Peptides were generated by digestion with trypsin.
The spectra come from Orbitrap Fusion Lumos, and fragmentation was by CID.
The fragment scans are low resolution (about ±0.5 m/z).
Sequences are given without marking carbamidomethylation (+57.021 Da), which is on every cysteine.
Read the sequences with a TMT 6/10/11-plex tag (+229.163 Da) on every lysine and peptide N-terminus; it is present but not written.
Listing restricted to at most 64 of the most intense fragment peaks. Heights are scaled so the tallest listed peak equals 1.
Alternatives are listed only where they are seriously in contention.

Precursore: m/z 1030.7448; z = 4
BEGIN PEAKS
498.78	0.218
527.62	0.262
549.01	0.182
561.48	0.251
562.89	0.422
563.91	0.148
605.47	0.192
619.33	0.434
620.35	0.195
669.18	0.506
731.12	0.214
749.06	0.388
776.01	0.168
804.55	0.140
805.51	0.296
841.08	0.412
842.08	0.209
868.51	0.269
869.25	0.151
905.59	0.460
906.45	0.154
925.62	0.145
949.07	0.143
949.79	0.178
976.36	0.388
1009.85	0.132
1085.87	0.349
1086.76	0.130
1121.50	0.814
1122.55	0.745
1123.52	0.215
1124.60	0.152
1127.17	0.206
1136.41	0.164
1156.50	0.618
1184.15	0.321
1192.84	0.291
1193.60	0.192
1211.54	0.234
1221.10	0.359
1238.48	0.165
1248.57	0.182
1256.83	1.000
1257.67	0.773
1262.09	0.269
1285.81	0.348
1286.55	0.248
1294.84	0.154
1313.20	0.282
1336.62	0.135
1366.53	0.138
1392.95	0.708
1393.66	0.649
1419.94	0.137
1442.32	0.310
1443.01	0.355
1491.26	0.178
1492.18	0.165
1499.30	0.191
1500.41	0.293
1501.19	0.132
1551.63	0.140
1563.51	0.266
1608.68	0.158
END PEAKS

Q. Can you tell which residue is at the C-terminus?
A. R, arginine.

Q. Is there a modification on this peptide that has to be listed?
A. No, nothing to report.

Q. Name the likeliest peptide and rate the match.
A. EDQEHQGALVCLAESCLTLEGPCTAPPVTHWAASR
Confidence in the match: high, 99%
Next best: none

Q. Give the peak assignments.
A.
498.78,b6^2
527.62,b7^2
561.48,y10^2
562.89,b8^2
619.33,b9^2
669.18,b10^2
749.06,b11^2
776.01,y14^2
804.55,y15^2
805.51,b12^2
841.08,b13^2
868.51,b5
869.25,y16^2
905.59,b14^2
925.62,y17^2
949.07,b15^2
976.36,y18^2
1085.87,b17^2
1121.50,y10
1127.17,b18-H2O^2
1136.41,b18^2
1156.50,y21^2
1192.84,y11 or b19^2
1285.81,b21^2
1336.62,b10
1392.95,y25^2
1442.32,y26^2
1491.26,b25-H2O^2
1500.41,b25^2

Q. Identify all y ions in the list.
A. y10, y14, y15, y16, y17, y18, y21, y25 and y26.

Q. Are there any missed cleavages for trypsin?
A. None were missed.

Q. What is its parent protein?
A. Adrenocortical dysplasia protein homolog (ACD, Q96AP0), residues 177 to 211.